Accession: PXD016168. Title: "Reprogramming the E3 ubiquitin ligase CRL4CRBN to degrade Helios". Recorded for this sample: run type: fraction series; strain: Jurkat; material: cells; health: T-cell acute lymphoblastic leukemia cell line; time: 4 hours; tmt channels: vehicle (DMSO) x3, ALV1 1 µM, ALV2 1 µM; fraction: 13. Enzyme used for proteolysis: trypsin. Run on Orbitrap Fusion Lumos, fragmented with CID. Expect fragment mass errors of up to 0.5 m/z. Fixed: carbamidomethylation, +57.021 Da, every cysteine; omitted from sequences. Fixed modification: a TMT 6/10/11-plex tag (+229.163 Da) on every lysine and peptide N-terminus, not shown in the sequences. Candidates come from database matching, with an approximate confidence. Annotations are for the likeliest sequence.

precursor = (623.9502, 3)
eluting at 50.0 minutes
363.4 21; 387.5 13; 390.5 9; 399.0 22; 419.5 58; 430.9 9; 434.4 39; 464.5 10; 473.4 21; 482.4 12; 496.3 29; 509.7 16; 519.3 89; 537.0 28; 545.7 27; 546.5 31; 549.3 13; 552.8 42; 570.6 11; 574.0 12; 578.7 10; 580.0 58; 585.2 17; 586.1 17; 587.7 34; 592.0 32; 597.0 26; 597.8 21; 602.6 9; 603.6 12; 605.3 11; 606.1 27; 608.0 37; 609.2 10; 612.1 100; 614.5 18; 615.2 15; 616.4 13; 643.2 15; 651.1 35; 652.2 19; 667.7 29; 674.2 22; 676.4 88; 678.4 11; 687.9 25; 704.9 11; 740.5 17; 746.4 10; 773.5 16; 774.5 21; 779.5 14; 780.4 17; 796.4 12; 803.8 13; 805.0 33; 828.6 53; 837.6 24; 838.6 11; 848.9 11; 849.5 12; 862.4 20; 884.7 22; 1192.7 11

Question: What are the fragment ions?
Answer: 496.3 -> y4; 643.2 -> y5; 780.4 -> y6; 434.4 -> y7^2; 676.4 -> y11^2; 519.3 -> b3; 616.4 -> b4; 545.7 -> b8^2; 614.5 -> b9^2; 687.9 -> b10^2; 805.0 -> b12^2; 580.0 -> b13^3; 537.0 -> b8-H2O^2 or b12^3

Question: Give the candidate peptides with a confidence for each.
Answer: SSDPWSNSHFPHEN
Confidence: firm, 99%

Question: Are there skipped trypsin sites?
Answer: Missed sites: 0.

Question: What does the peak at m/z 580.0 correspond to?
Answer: The ion observed at m/z 580.0 is b13^3. It represents the first 13 residues (SSDPWSNSHFPHE), charge 3+.

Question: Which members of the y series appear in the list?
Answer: y4, y5, y6, y7 and y11.